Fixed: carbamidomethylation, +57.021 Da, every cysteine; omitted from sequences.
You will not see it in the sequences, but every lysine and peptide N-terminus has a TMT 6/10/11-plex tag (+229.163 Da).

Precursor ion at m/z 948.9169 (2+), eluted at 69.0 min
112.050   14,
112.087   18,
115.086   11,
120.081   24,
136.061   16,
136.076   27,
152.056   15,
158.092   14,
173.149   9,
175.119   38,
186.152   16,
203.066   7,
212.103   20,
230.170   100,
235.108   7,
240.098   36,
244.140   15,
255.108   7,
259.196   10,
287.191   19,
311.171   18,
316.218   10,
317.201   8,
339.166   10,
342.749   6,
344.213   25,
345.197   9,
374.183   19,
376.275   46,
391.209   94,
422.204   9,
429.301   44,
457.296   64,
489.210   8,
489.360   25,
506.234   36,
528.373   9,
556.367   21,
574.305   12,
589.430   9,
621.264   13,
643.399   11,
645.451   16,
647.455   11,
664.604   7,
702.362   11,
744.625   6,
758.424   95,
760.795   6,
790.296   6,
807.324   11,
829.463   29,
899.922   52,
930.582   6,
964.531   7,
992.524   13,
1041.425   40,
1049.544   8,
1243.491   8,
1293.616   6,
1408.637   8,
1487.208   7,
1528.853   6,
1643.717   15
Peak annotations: 175.119 y1 +R; 287.191 b1 +G; 344.213 b2 +G; 457.296 b3 +L; 556.367 b4 +V; 643.399 b5 +S; 758.424 b6 +D; 829.463 b7 +A; 992.524 b8 +Y; 1049.544 b9 +G; 1293.616 b11 +ED; 1408.637 b12 +D; 158.092 y1-NH3; 244.140 y2-H3PO4; 391.209 y3-H3PO4; 506.234 y4-H3PO4; 621.264 y5-H3PO4; 807.324 y7-H3PO4; 1041.425 y9-H3PO4; 1243.491 y11-H3PO4; 259.196 a1; 316.218 a2; 429.301 a3; 528.373 a4; 964.531 a8; 899.922 precursor-H3PO4^2; 203.066 internal SD; 235.108 internal AY; 112.087 immonium R-NH3; 120.081 immonium F; 136.076 immonium Y; 230.170 tag ion
Ranked matches: {"GGLVSDAYGEDDFS[Phospho]R": "99%"}
Modified residues: phosphorylation on S14
Precursor error: +2.7 ppm
Cleavages seen: 12 of 14
Protein: SAP30-binding protein (SAP30BP, Q9UHR5)
Residues: 39-53
Stretches of unproven order: E10-D11, F13-S14

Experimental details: The sample was obtained from Homo sapiens. Enzymatic digestion was performed using trypsin. Data were collected on Q Exactive.